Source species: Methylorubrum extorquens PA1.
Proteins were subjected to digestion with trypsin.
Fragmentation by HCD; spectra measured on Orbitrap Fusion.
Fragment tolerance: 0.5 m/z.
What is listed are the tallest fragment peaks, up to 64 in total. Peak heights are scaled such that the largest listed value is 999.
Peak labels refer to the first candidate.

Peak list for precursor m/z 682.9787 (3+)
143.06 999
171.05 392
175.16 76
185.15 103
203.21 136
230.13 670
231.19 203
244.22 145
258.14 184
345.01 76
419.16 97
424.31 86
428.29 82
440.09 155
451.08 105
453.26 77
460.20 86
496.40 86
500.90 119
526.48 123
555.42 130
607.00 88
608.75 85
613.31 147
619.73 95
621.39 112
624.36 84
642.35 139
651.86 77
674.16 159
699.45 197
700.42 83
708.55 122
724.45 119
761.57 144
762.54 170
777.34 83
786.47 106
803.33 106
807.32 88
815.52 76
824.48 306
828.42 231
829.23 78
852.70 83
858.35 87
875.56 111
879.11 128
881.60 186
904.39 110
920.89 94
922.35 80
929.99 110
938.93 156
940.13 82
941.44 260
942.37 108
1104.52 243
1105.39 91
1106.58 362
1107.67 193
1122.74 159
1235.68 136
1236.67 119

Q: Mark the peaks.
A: {"a2": 143.06, "b2": 171.05, "y1": 175.16, "a3": 258.14, "y4": 555.42, "y5-H2O": 624.36, "y5": 642.35, "y6": 699.45, "y6 isotope": 700.42, "y14-H2O++": 815.52, "y14++": 824.48, "y7": 828.42, "y7 isotope": 829.23, "y16++": 881.60, "y17++": 938.93, "y8": 941.44, "y8 isotope": 942.37, "y9": 1104.52, "y9 isotope": 1105.39, "b11": 1106.58, "b11 isotope": 1107.67, "y10": 1235.68, "y10 isotope": 1236.67}

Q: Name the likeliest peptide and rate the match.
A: AVDGGPDTVMYLEGSDQHR [almost certain]

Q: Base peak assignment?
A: m/z 143.06 is due to a2, that is, the first 2 residues (AV), charge 1+, minus CO.

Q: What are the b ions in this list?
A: b2 and b11.